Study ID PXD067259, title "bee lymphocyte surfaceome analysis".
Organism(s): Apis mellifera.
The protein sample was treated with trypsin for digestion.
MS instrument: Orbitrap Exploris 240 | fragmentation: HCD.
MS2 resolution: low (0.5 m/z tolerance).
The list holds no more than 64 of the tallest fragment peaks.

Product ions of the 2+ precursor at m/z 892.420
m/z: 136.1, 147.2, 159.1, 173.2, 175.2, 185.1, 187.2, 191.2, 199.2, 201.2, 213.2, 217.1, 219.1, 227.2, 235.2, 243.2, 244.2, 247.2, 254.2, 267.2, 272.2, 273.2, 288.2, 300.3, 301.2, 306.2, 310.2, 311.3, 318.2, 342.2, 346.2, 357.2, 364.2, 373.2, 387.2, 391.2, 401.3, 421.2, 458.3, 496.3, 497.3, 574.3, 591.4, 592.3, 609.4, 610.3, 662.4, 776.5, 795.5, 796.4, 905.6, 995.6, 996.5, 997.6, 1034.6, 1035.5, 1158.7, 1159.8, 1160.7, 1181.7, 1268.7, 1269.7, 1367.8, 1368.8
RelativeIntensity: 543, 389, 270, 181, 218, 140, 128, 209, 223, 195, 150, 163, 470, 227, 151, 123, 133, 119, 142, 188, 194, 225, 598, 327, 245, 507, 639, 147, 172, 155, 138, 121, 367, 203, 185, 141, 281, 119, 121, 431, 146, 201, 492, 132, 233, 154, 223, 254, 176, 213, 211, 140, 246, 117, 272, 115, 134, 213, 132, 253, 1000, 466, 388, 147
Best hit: FDPEHYSIWLGEYK, 98%
Chemical formula: C86H114N18O24 | Monoisotopic mass: 1782.8253 Da | Explained intensity: 26% | Protein match: Elongation factor 1-gamma (551211, A0A7M7IHB7) | Taxon: Apis mellifera | Observed mass: 1782.825 Da
Ions assigned: y1 +K at 147.2, y2 +Y at 310.2, y4 +GE at 496.3, y5 +L at 609.4, y6 +W at 795.5, y8 +SI at 995.6, y9 +Y at 1158.7, y3-H2O at 421.2, y5-H2O at 591.4, b3-H2O at 342.2, a2 at 235.2, imm. Y at 136.1, imm. W at 159.1, y4 isotope at 497.3, y5-H2O isotope at 592.3